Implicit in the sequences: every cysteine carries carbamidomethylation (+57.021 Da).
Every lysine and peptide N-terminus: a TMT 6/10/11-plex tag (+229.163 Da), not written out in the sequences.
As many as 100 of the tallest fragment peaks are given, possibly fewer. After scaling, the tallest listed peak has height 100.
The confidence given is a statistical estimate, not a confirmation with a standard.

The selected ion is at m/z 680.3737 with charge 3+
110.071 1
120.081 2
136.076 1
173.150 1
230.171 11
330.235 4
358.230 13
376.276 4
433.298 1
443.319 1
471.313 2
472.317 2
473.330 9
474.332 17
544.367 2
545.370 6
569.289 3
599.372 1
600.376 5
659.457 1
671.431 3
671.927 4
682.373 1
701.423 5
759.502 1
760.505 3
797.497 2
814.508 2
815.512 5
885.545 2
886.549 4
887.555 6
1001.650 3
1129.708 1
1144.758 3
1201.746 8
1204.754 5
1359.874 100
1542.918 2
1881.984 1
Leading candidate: SFNYSSVLDQHKR (prob. 0.60) or EAGNITTDGYEILGK (prob. 0.05) or another sequence or form (prob. 0.35)
Precursor neutral mass: 2038.099 Da
What each peak is for the first candidate: 797.497 y_4, 110.071 Imm-H, 120.081 Imm-F, 136.076 Imm-Y, 230.171 intact tag

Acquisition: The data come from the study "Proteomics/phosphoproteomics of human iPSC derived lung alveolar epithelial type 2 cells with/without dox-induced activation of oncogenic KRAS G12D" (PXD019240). The sample originates from Homo sapiens. Proteins were cut into peptides with trypsin. Tandem mass spectra were obtained on Q Exactive HF-X. Where isotope peaks gave a fragment's charge, it was converted to its singly charged m/z.